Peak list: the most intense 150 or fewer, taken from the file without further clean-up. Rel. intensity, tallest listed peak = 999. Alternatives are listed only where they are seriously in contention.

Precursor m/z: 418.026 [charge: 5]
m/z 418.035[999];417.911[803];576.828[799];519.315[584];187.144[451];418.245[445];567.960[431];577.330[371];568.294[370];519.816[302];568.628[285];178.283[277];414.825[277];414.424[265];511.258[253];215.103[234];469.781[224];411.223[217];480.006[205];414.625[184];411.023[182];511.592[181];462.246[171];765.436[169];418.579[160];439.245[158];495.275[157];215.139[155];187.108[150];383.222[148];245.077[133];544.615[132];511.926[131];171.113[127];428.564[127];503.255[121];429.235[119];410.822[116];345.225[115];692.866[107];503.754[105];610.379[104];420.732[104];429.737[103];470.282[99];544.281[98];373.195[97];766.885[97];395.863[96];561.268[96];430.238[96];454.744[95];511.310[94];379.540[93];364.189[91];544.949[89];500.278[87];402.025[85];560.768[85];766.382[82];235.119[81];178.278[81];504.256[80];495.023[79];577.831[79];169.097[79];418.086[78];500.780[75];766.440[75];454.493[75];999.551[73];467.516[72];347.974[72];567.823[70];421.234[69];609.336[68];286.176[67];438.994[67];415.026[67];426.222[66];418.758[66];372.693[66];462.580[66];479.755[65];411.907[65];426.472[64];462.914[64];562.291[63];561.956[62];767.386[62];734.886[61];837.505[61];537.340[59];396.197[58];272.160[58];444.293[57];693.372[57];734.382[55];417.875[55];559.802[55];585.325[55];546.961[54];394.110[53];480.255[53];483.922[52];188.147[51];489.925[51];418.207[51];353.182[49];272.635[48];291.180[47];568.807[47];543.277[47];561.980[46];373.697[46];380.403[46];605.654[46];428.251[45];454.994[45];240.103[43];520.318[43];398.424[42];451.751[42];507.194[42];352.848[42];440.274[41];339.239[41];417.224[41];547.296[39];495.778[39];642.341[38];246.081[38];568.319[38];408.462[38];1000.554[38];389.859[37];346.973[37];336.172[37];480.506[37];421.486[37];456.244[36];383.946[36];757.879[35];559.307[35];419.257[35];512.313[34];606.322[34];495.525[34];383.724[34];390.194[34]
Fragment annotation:
  171.113 b2
  272.160 b3
  286.176 TLA internal
  291.180 y5++
  345.225 y3
  379.540 y10+++
  383.222 y7++
  383.724 y7++ isotope
  414.424 parent-H2O^5
  414.625 parent-NH3^5
  414.825 parent-NH3^5 isotope
  415.026 parent-NH3^5 2nd isotope
  428.564 y11+++
  444.293 y4
  451.751 y8++
  462.246 y12+++
  462.580 y12+++ isotope
  462.914 y12+++ 2nd isotope
  500.278 y9++
  500.780 y9++ isotope
  511.258 y13+++
  511.592 y13+++ isotope
  511.926 y13+++ 2nd isotope
  537.340 b6-H2O
  544.281 b10++
  559.802 y10-H2O++
  567.960 y15+++
  568.294 y15+++ isotope
  568.628 y15+++ 2nd isotope
  568.807 y10++
  605.654 y16+++
  642.341 y11++
  692.866 y12++
  693.372 y12++ isotope
  734.382 y13-CH4SO++
  734.886 y13-CH4SO++ isotope
  765.436 y7
  766.382 y13++
  766.440 y7 isotope
  766.885 y13++ isotope
  767.386 y13++ 2nd isotope
  999.551 y9
  1000.554 y9 isotope
What it could be:
- GLTLAVM[Oxidation]TFHPHPSHVLGR (confident)
Calculated mass: 2085.0942 Da | Bond coverage: 13 of 18 | Neutral mass: 2085.094 Da | Order not fixed by the main ion series: G1-L2, A5-V6, P13-S14, L17-R19

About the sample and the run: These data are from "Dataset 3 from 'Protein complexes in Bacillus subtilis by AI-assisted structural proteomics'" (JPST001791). Sample source (organism): Bacillus subtilis subsp. subtilis str. 168. Recorded for this sample: strain: 168; material: cells, soluble proteome; treatment: in-cell crosslinking with DSSO; extract: crosslinked peptides enriched by cation exchange and size exclusion chromatography. Digestion enzyme: trypsin. Source instrument: Orbitrap Fusion Lumos.